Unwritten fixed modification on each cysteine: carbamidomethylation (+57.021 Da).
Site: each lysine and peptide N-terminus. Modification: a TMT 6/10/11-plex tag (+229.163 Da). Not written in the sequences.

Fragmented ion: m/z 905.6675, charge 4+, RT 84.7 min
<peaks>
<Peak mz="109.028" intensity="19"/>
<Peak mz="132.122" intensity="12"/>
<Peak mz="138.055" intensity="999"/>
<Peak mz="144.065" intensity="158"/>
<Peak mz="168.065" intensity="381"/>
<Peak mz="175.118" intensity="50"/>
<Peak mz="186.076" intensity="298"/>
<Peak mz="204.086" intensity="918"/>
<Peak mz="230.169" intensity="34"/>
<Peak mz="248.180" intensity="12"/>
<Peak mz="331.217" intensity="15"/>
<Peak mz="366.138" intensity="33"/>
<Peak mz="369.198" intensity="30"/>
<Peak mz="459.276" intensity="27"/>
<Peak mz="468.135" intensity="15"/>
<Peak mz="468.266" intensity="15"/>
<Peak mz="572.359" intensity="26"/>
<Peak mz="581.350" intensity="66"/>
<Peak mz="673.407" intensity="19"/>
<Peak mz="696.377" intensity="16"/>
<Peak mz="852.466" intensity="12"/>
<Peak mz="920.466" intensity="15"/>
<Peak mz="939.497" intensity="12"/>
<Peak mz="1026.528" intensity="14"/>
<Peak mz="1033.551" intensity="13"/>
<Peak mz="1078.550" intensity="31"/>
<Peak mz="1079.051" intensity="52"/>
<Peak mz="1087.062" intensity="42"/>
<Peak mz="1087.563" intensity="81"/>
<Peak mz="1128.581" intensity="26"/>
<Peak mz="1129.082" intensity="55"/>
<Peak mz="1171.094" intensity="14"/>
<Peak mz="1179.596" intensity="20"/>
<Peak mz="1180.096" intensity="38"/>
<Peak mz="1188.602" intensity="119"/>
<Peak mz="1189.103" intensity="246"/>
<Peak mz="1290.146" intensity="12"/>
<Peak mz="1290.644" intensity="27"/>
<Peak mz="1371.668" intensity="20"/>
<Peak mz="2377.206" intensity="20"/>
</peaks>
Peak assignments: 175.118 (y1 +R); 369.198 (y3 +GH); 468.266 (y4 +V); 581.350 (y5 +I); 696.377 (y6 +D); 852.466 (y8 +GV); 939.497 (y9 +S); 1026.528 (y10 +S); 331.217 (b1 +T); 459.276 (b2 +Q); 572.359 (b3 +L); 673.407 (b4 +T); 920.466 (b6 +CS); 1033.551 (b7 +L); 138.055 (ox HexNAc fragment); 144.065 (ox HexNAc fragment); 168.065 (ox HexNAc-2H2O); 186.076 (ox HexNAc-H2O); 204.086 (ox HexNAc); 366.138 (ox HexHexNAc); 1087.062 (Y0++); 1188.602 (Y1++); 1290.146 (Y2++); 230.169 (whole tag); 1087.563 (Y0++ isotope); 1189.103 (Y1++ isotope); 1290.644 (Y2++ isotope)
Matches:
  TQLTCSLNSSGVDIVGHR carrying about 1445 Da of N-glycan of unsettled composition, taking the precursor as the M+2 isotope peak - fairly high

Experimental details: Species of origin: Mus musculus. Experimental condition: material: primary lung fibroblasts; tmt channels: control, hypoosmotic, hyperosmotic, low temperature, high temperature (duplicates) mixed in one run. Proteolytic enzyme: trypsin. Instrument and fragmentation method: Q Exactive, HCD.